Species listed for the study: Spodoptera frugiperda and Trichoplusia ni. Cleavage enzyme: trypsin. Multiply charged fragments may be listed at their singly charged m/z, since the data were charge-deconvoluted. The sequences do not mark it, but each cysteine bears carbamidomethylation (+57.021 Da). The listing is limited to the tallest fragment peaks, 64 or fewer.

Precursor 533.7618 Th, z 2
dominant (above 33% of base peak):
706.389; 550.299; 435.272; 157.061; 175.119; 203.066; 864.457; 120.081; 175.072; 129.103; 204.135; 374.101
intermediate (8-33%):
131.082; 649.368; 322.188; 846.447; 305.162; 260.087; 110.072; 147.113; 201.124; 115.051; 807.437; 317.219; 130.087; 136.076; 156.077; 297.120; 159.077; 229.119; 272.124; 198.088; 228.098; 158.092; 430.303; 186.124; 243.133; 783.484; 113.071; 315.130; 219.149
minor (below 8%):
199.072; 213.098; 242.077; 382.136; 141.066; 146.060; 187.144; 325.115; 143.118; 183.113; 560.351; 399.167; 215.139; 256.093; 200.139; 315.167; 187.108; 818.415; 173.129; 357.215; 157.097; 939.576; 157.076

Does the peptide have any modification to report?
No, there is none to report.

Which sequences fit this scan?
SDGTGVDIFR, probability 99%

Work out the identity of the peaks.
120.081: imm F; 129.103: GV-CO internal; 131.082: GT-CO internal; 141.066: GT-H2O internal; 157.097: GV internal; 158.092: y1-NH3; 159.077: GT internal; 175.072: a2; 175.119: y1; 201.124: DI-CO internal; 203.066: b2; 229.119: DI internal; 242.077: b3-H2O; 260.087: b3; 272.124: GVD internal; 305.162: y2-NH3; 315.167: GTGV internal; 322.188: y2; 435.272: y3; 550.299: y4; 649.368: y5; 706.389: y6; 807.437: y7; 846.447: y8-H2O; 864.457: y8